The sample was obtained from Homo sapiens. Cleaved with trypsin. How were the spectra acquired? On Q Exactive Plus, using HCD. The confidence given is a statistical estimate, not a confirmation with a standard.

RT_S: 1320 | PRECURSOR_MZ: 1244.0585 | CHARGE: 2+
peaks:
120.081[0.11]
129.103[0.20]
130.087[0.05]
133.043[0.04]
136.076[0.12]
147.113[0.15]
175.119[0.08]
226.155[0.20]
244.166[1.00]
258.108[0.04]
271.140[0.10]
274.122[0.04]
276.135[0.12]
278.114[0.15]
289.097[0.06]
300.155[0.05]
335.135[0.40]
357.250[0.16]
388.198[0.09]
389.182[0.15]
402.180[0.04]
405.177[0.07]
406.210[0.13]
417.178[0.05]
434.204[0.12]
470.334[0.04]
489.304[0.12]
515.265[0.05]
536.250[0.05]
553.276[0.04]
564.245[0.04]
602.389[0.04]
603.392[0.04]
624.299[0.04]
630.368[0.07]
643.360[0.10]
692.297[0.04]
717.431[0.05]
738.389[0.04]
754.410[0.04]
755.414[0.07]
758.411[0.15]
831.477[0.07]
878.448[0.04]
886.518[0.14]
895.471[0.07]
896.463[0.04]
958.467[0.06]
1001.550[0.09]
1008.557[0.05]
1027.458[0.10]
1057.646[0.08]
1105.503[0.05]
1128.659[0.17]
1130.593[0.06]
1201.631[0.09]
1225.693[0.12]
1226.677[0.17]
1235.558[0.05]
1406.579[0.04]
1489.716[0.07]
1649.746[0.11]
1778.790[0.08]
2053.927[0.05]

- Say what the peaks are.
  244.166 = y2 | 335.135 = b3 | 129.103 = y1-H2O | 226.155 = y2-H2O | 357.250 = y3 | 147.113 = y1 | 278.114 = b2 | 886.518 = y8 | 406.210 = a4 | 434.204 = b4 | 276.135 = int. FQ | 136.076 = imm Y | 1649.746 = y14 | 120.081 = imm F | 271.140 = int. NGV | 1027.458 = y17²⁺ | 1201.631 = y11 | 1001.550 = y9 | 1778.790 = y15 | 1489.716 = y13 | 630.368 = y5 | 405.177 = int. FQE | 289.097 = int. C[Carbamidomethyl]Q | 1130.593 = y10 | 1105.503 = y19²⁺ | 130.087 = y1-NH3 | 417.178 = b4-NH3 | 2053.927 = y17 | 402.180 = int. GAC[Carbamidomethyl]L | 564.245 = b5-NH3 | 470.334 = y4 | 274.122 = int. C[Carbamidomethyl]L | 133.043 = imm C(cam) | 258.108 = int. QE

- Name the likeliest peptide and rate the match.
  YNGVFQEC[Carbamidomethyl]C[Carbamidomethyl]QAEDKGAC[Carbamidomethyl]LLPK - 0.99

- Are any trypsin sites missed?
  Total missed: 1 (after K14).

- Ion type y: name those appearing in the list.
  y1, y2, y3, y4, y5, y8, y9, y10, y11, y13, y14, y15, y17 and y19.

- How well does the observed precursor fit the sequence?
  Theory gives m/z 1244.0587; the error is then -0.2 ppm.

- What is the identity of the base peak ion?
  Peak at m/z 244.166, assigned y2: the last 2 residues (PK), charge 1+.